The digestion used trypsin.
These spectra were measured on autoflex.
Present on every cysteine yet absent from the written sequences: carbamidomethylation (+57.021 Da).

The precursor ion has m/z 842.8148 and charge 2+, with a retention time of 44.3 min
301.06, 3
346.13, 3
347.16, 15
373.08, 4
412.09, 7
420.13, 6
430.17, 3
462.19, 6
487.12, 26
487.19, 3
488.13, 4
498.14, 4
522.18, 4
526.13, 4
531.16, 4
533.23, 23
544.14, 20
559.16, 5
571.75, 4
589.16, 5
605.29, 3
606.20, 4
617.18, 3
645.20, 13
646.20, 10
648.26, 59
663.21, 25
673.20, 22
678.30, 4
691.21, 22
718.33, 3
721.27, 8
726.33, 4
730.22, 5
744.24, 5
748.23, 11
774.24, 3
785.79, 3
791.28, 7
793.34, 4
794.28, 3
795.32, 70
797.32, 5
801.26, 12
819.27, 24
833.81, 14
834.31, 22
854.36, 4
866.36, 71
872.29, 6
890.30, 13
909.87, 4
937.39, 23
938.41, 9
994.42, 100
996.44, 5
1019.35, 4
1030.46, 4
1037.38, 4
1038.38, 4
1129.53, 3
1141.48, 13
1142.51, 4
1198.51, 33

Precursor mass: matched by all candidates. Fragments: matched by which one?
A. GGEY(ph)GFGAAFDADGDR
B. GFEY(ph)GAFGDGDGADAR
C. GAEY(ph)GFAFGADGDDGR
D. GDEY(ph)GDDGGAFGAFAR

Answer: A
In terms of matched b and y ions, the counts are 19 for A, 0 for B, 2 for C and 0 for D.

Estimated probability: 0.99
Labelled peaks:
994.42	y10
866.36	y8
795.32	y7
648.26	y6
1198.51	y12
487.12	b4
663.21	a6
819.27	b8
533.23	y5
937.39	y9
834.31	precursor-NH3^2
673.20	b6-H2O
691.21	b6
544.14	b5
347.16	y3
833.81	precursor-H2O^2
890.30	b9
1141.48	y11
801.26	b8-H2O
748.23	b7
721.27	y13^2
791.28	a8
462.19	y4
872.29	b9-H2O
730.22	b7-H2O
373.08	EY(ph) internal
1019.35	b10-H2O
1038.38	b10 13C
526.13	b5-H2O
1037.38	b10
785.79	y14^2
301.06	Y(ph)G internal